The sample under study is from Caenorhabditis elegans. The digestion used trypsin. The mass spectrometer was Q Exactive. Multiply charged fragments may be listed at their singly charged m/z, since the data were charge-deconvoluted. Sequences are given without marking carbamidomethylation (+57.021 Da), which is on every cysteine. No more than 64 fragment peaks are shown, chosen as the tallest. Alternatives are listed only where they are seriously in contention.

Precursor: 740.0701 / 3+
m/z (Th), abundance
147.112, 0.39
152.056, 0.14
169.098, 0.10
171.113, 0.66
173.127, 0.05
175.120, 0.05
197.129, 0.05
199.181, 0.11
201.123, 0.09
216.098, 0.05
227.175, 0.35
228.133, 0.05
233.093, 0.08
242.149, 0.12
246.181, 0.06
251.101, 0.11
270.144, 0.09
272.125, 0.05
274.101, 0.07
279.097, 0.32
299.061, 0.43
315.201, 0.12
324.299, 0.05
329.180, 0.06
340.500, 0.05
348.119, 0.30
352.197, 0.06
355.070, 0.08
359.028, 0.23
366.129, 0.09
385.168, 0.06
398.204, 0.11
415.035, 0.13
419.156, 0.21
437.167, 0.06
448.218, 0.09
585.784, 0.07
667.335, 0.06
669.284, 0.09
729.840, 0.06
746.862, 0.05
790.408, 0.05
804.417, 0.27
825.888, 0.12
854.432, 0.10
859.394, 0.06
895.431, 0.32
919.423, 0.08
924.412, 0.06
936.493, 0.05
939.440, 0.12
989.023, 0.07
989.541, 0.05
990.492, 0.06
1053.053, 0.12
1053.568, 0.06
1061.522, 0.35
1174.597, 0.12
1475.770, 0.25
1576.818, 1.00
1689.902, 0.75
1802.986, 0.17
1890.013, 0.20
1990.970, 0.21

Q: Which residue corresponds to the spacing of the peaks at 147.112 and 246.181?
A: The spacing comes out at 99.069. That corresponds to valine (V), residue mass 99.068.

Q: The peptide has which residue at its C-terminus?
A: The residue is lysine (K).

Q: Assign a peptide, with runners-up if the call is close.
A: LGASSLLTSTLIAADSRDEAVK
Confidence in the match: 0.99

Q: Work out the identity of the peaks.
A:
- 1576.818: y15
- 1689.902: y16
- 171.113: b2
- 147.112: y1
- 227.175: internal LL
- 1061.522: y10
- 804.417: y7
- 1475.770: y14
- 1890.013: y18
- 1802.986: y17
- 1174.597: y11
- 1053.053: y21^2
- 242.149: b3
- 199.181: internal LL-28
- 398.204: b5-18
- 201.123: internal SL
- 274.101: internal ADS
- 989.023: y19^2
- 990.492: y9
- 246.181: y2
- 329.180: b4
- 216.098: internal GAS
- 173.127: internal SL-28

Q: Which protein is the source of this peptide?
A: Signal recognition particle subunit SRP72 (srpa-72, P91240), residues 391 to 412.

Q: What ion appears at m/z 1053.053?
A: Peak at m/z 1053.053, assigned y21^2: the last 21 residues (GASSLLTSTLIAADSRDEAVK), charge 2+.

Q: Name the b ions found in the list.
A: b2, b3 and b4.